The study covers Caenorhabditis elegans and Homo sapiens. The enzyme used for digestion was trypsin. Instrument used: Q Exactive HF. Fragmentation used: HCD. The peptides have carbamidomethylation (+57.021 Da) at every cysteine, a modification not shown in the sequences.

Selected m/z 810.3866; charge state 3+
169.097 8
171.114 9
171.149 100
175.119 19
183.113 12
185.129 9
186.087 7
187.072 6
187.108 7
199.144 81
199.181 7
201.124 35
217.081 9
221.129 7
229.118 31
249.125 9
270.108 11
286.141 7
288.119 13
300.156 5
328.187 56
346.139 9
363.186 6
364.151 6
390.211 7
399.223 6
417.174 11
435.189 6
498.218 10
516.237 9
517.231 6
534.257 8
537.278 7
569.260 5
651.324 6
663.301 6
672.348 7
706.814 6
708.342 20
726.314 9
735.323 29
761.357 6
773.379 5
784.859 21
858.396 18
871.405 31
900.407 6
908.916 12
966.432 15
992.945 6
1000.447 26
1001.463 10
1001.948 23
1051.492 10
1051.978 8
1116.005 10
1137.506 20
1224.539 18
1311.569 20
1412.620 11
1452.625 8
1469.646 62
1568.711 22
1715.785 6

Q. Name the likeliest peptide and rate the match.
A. VVEVADTFVGTSSHEYGNFTNR
Conf.: confident

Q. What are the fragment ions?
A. int VA (171.114) | a2 (171.149) | y1 (175.119) | int AD (187.072) | b2 (199.144) | int VE-CO (201.124) | int DT (217.081) | int TF-CO (221.129) | int VE (229.118) | int TF (249.125) | int ADT-H2O (270.108) | int VAD (286.141) | int ADT (288.119) | int EVA (300.156) | b3 (328.187) | int DTF-H2O (346.139) | int DTF (364.151) | y3 (390.211) | int VEVA (399.223) | int ADTF (435.189) | y4 (537.278) | y9^2 (569.260) | y5 (651.324) | y12^2 (706.814) | y6 (708.342) | y13-H2O^2 (726.314) | y13^2 (735.323) | y14^2 (784.859) | y15^2 (858.396) | y7 (871.405) | y16-NH3^2 (900.407) | y16^2 (908.916) | y17^2 (966.432) | y18-H2O^2 (992.945) | y8 (1000.447) | y18^2 (1001.948) | y19^2 (1051.492) | y20^2 (1116.005) | y9 (1137.506) | y10 (1224.539) | y11 (1311.569) | y12 (1412.620) | y13-NH3 (1452.625) | y13 (1469.646) | y14 (1568.711) | y15 (1715.785)

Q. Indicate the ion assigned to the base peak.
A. m/z 171.149: a2, the first 2 residues (VV), charge 1+, minus CO.